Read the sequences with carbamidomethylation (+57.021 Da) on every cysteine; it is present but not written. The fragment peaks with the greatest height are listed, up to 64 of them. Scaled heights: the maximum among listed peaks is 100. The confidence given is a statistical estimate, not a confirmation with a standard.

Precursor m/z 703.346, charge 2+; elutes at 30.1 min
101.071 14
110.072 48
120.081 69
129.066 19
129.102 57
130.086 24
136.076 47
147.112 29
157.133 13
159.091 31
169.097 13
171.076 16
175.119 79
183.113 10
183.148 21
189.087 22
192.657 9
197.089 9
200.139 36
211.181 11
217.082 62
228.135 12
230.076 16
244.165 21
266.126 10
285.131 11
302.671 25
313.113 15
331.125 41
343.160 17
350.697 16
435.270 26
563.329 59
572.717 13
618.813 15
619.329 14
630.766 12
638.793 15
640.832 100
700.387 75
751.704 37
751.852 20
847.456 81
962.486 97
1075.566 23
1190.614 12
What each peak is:
y1 175.119
y3 435.270
y4 563.329
y5 700.387
y5^2 350.697
y6 847.456
y7 962.486
y8 1075.566
b2 217.082
b3 331.125
b3-H2O 313.113
a2 189.087
internal NL-CO 200.139
internal NL 228.135
internal DN 230.076
internal HQ 266.126
internal DNL 343.160
imm Q 101.071
imm H 110.072
imm F 120.081
Top hit: TDNLDFHQFLR
Match confidence: high
Mods: none
Molecular formula: C63H92N18O19
Calculated mass: 1404.6786 Da
Share of listed intensity explained: 57%
Cleavages seen: 8 of 10
Organism: Plasmodium falciparum
Precursor neutral mass: 1404.677 Da

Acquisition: The sample material stems from Plasmodium falciparum 3D7. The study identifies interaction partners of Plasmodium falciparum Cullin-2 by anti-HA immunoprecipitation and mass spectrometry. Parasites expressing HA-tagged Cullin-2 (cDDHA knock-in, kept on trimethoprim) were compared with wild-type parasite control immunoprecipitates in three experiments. Saponin-isolated parasites lysed in NP-40 buffer, anti-HA immunoprecipitation with protein A/G beads, SDS elution, in-gel stacking, trypsin digestion; LC-MS/MS on Q Exactive HF with HCD fragmentation. Conditions of this sample: material: asexual blood-stage parasites (saponin-isolated); genotype: PfCullin-2-cDDHA knock-in (HA-tagged); treatment: bait PfCullin-2-HA; extract: anti-HA immunoprecipitate. Proteins were proteolysed with trypsin. For these measurements the instrument was Q Exactive HF and fragmentation was done by HCD.